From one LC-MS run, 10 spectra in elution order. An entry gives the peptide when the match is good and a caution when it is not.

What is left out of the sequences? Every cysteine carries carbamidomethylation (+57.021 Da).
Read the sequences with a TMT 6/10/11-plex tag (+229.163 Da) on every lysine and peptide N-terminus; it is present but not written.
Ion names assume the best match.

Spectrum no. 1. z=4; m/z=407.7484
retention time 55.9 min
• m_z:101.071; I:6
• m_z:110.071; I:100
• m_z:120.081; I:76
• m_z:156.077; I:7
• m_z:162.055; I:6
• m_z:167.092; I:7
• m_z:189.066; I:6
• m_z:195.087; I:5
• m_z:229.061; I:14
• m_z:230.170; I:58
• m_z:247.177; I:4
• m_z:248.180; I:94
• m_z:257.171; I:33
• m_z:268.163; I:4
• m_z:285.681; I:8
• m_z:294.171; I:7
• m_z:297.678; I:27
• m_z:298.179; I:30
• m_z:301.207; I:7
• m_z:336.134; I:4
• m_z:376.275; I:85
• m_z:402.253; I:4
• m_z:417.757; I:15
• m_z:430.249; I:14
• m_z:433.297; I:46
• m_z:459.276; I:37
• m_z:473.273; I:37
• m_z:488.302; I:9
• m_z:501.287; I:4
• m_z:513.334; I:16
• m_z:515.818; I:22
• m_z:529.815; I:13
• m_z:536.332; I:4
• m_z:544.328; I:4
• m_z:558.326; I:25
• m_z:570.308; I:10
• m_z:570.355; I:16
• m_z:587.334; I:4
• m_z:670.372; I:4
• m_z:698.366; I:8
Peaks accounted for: {"110.071": "Imm-H", "230.170": "tag ion", "257.171": "y2^2", "285.681": "y3^2", "376.275": "y1", "513.334": "y2", "570.355": "y3"}
Best candidate: DLRLTAGTGHK isolated at M+1 (doubtful)

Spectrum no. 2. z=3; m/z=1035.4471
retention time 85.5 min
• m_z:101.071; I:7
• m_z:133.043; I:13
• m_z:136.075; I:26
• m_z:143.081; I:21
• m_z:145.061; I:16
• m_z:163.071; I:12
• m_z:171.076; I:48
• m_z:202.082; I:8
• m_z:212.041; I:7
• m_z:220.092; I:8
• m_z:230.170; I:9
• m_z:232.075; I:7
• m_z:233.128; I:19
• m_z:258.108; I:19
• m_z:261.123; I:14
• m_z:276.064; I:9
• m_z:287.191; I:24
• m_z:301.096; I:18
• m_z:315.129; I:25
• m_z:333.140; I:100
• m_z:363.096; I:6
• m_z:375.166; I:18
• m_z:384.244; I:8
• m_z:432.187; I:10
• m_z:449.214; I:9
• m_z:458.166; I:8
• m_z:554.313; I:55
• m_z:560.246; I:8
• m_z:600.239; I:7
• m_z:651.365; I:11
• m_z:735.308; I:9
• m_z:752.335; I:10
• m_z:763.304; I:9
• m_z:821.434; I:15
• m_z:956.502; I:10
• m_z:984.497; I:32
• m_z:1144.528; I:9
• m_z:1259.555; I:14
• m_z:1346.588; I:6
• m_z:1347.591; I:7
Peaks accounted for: {"101.071": "Imm-Q", "133.043": "Imm-C(cam)", "136.075": "Imm-Y", "143.081": "int P(ox)G-28", "145.061": "y2-18", "163.071": "y2", "171.076": "int P(ox)G", "202.082": "y3-18", "220.092": "y3", "230.170": "tag ion", "232.075": "int CA", "233.128": "int PY-28", "258.108": "int P(ox)GS", "261.123": "int PY", "276.064": "int CD", "287.191": "b1", "315.129": "y4-18", "333.140": "y4", "363.096": "int CDS", "375.166": "int PYN", "384.244": "b2", "432.187": "int CASI", "554.313": "b4", "560.246": "int PYNGQ", "651.365": "b5", "821.434": "b7", "956.502": "a8", "984.497": "b8", "1144.528": "b9", "1259.555": "b10", "1346.588": "b11", "1347.591": "b11 iso1"}
Best candidate: GPP(ox)GPP(ox)GYCDSSQCASIPYNGQGYP(ox)GSG (tentative)

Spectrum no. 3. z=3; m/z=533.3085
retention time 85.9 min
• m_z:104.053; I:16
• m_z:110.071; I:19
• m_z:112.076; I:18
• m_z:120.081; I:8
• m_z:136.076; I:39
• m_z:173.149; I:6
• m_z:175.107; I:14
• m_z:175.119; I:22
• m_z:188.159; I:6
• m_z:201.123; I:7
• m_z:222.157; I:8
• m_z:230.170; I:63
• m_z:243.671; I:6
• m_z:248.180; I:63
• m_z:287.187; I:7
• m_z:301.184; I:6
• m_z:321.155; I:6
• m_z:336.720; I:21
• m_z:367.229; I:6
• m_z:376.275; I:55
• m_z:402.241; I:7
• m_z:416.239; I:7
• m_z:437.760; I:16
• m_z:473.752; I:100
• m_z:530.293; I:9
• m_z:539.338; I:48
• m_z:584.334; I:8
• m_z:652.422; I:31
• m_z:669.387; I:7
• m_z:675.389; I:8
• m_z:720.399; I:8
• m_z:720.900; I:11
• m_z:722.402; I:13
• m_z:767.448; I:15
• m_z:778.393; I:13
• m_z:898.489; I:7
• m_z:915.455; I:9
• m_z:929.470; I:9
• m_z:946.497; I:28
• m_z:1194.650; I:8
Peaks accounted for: {"104.053": "Imm-M", "136.076": "Imm-Y", "230.170": "tag ion", "301.184": "b4^2", "376.275": "y1", "416.239": "b6^2", "473.752": "b7^2", "530.293": "b8^2", "539.338": "y2", "584.334": "b4-17", "652.422": "y3", "767.448": "y4", "898.489": "y5", "929.470": "b7-17", "946.497": "b7"}
Best candidate: GR(me)GSVMDLYK (fairly confident)
Mods: methylation on R2
Cleavages seen: 6 of 9

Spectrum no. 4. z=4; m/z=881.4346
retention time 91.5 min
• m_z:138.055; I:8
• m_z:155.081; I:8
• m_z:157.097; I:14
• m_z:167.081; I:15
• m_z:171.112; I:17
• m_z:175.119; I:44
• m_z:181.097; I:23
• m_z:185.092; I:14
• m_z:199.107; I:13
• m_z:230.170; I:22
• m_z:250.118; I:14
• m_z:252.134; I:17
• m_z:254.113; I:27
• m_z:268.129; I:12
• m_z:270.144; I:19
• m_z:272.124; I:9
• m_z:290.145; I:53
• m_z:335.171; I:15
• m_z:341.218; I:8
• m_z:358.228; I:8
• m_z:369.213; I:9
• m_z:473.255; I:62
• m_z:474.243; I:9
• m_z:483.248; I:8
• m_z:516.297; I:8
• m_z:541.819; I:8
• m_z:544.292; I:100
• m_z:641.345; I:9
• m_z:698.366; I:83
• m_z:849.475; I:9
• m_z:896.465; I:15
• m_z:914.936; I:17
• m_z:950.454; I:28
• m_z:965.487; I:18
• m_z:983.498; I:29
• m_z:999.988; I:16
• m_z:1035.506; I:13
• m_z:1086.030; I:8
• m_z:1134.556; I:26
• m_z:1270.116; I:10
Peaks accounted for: {"155.081": "int PG", "157.097": "int SP-28", "167.081": "int SP-18", "171.112": "int AV", "175.119": "y1", "181.097": "int PT-18", "185.092": "int SP", "199.107": "int PT", "230.170": "tag ion", "252.134": "int PGP", "254.113": "int SPS-18", "270.144": "int PTA", "272.124": "int SPS", "290.145": "y2", "358.228": "b1", "369.213": "int PTAV", "473.255": "b2", "516.297": "a3", "544.292": "b3", "641.345": "b4", "698.366": "b5", "896.465": "b7", "914.936": "y13^2", "950.454": "y14^2", "965.487": "b8-18", "983.498": "b8", "999.988": "y15^2", "1035.506": "y16^2", "1086.030": "y17^2", "1134.556": "y18^2", "1270.116": "y21^2"}
Best candidate: QDAPGPTSPSSPTAVASTQSAEWNKYDDR isolated at M+1 (confident)
Mods: only the fixed ones
Cleavages seen: 15 of 28

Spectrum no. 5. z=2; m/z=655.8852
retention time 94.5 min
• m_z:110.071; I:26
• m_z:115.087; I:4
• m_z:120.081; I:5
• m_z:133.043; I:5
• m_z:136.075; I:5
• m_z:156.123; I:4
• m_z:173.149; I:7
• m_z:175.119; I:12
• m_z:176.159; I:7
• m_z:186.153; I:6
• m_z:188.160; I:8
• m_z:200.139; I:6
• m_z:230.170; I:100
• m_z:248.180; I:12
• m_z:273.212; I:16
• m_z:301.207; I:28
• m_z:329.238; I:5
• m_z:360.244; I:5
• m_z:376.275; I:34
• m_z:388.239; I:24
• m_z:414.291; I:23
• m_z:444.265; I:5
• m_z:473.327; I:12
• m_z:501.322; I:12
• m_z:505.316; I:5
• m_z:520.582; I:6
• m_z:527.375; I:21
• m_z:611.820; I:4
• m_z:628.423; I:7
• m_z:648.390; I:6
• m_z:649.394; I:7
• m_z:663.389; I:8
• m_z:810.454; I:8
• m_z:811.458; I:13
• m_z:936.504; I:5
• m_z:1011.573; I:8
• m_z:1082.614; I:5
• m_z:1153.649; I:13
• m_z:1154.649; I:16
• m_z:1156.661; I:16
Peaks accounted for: {"120.081": "Imm-F", "230.170": "tag ion", "273.212": "a1", "301.207": "b1", "360.244": "a2", "376.275": "y1", "388.239": "b2", "473.327": "a3", "501.322": "b3", "505.316": "y2", "648.390": "b4", "663.389": "y4", "810.454": "y5"}
Best candidate: ASIFGTEK (fairly confident)
Mods: only the fixed ones
Cleavages seen: 6 of 7
Specificity: one end was not made by the enzyme

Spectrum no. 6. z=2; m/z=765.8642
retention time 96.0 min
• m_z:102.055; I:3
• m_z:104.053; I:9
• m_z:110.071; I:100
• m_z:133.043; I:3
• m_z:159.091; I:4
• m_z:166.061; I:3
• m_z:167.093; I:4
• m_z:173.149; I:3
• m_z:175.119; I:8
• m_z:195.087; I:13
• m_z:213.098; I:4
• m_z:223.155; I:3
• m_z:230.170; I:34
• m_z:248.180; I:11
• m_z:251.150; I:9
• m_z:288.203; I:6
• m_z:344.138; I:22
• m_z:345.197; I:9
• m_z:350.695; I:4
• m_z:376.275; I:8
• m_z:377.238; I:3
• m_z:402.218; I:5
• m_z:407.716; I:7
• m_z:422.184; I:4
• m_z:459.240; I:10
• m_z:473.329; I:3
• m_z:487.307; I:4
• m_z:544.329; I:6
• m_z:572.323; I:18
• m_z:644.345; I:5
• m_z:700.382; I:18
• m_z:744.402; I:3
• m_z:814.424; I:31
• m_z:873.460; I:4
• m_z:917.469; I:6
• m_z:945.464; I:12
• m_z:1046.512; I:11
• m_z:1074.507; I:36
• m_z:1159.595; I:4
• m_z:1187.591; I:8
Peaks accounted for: {"102.055": "Imm-E", "104.053": "Imm-M", "110.071": "Imm-H", "167.093": "int HG-28", "195.087": "int HG", "223.155": "int LH-28", "230.170": "tag ion", "251.150": "int LH", "344.138": "y3", "345.197": "b1", "402.218": "b2", "459.240": "b3", "544.329": "a4", "572.323": "b4", "700.382": "b5", "814.424": "b6", "917.469": "a7", "945.464": "b7", "1046.512": "a8", "1074.507": "b8", "1159.595": "a9", "1187.591": "b9"}
Best candidate: DGGLQNMELHGM (confident)
Mods: only the fixed ones
Cleavages seen: 9 of 11
Specificity: one end was not made by the enzyme

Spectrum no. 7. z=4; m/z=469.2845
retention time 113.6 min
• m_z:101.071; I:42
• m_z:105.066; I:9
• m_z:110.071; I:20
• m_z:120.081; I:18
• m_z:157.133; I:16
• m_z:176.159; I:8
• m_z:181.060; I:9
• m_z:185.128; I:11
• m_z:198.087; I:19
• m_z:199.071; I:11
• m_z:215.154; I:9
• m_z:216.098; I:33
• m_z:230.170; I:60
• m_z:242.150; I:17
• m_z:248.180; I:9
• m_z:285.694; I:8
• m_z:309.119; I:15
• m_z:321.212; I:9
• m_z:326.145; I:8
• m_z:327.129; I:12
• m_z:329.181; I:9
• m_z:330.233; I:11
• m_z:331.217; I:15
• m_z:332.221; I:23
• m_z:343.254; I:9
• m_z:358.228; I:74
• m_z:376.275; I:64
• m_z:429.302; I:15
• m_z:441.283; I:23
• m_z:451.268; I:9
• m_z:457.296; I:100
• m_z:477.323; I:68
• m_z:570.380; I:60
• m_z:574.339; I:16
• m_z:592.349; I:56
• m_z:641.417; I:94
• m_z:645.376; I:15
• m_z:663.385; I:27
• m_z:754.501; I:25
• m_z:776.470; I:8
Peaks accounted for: {"101.071": "Imm-Q", "157.133": "int LA-28", "185.128": "int LA", "198.087": "int QS-18", "216.098": "int QS", "230.170": "tag ion", "242.150": "int LQ", "329.181": "int LQS", "330.233": "a1", "358.228": "b1", "376.275": "y1", "429.302": "a2", "457.296": "b2", "477.323": "y2", "570.380": "b3", "574.339": "y3-18", "592.349": "y3", "641.417": "b4", "645.376": "y4-18", "663.385": "y4", "754.501": "b5", "776.470": "y5"}
Best candidate: QVLALQSQLADTK isolated at M+1 (confident)
Mods: only the fixed ones
Cleavages seen: 10 of 12

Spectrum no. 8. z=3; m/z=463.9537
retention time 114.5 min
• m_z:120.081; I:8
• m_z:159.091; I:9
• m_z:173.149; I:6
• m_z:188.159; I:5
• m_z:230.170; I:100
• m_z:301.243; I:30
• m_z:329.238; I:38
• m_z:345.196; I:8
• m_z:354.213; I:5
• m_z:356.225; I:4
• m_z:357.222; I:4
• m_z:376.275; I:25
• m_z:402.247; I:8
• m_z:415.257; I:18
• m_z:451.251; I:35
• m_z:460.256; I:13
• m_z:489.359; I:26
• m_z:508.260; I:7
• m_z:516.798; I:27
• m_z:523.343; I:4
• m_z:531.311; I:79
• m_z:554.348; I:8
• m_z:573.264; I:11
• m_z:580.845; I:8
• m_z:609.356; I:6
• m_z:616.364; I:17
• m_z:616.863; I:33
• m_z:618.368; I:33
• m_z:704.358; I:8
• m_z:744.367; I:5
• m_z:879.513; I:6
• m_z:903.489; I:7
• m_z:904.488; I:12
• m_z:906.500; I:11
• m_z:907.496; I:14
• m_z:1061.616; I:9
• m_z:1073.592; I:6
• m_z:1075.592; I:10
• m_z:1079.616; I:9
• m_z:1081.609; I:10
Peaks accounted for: {"230.170": "tag ion", "301.243": "a1", "329.238": "b1", "376.275": "y1", "489.359": "y2", "531.311": "y8^2", "554.348": "b4", "573.264": "int PAGLPD(na)", "1061.616": "y8"}
Best candidate: VPAGLPDLK and a sodium ion in place of a proton (+21.982 Da), position not fixed by the fragments (fairly confident)

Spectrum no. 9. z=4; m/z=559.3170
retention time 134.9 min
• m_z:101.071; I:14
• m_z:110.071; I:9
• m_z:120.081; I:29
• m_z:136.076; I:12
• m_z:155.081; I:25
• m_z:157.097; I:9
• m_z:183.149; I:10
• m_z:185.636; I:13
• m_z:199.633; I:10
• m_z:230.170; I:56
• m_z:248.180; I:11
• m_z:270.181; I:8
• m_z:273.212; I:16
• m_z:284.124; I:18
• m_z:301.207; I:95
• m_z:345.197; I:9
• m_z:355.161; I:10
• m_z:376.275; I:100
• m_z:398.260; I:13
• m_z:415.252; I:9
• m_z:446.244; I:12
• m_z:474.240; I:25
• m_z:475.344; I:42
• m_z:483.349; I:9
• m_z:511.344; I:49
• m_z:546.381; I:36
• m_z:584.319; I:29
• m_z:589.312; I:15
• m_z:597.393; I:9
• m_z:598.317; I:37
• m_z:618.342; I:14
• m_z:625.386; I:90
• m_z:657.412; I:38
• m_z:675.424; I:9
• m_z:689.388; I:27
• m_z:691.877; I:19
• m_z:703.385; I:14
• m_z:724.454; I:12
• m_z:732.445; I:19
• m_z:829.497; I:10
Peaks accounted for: nothing assigned
Best candidate: not identified

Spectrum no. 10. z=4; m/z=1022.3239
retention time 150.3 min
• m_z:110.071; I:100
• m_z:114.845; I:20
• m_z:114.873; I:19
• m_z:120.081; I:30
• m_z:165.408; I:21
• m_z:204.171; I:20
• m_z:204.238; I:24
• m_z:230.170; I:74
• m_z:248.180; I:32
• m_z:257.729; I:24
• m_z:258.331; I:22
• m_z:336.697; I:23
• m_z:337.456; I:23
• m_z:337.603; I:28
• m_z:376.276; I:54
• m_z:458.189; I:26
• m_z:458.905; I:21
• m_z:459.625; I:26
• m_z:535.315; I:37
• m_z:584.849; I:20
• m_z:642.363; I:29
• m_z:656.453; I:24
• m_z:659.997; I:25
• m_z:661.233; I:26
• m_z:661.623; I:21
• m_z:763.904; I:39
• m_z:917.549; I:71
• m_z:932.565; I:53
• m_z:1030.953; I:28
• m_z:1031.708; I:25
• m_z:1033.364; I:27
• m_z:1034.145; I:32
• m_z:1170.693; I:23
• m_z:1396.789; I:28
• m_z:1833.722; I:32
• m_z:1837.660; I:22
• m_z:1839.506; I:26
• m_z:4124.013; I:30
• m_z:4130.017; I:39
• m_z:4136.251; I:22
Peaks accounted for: {"110.071": "Imm-H", "120.081": "Imm-F", "230.170": "tag ion", "376.276": "y1", "458.189": "int VDQD", "535.315": "b7^2", "584.849": "b8^2", "642.363": "b9^2", "656.453": "b4", "763.904": "b11^2", "917.549": "y6", "932.565": "b6", "1170.693": "y9", "1396.789": "y11"}
Best candidate: LTLVFEHVDQDLTTYLDKVPEPGVPTETIK isolated at M+1 (fairly confident)
Mods: only the fixed ones
Cleavages seen: 10 of 29

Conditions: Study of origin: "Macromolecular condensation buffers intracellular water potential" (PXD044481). Organism of origin: Mus musculus. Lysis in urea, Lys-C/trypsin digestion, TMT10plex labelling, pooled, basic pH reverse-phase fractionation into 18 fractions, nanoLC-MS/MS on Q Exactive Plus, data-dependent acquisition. Sample conditions: material: primary lung fibroblasts; tmt channels: control, hypoosmotic, hyperosmotic, low temperature, high temperature (duplicates) mixed in one run. For digestion, trypsin was used. The peptide ions were fragmented by HCD.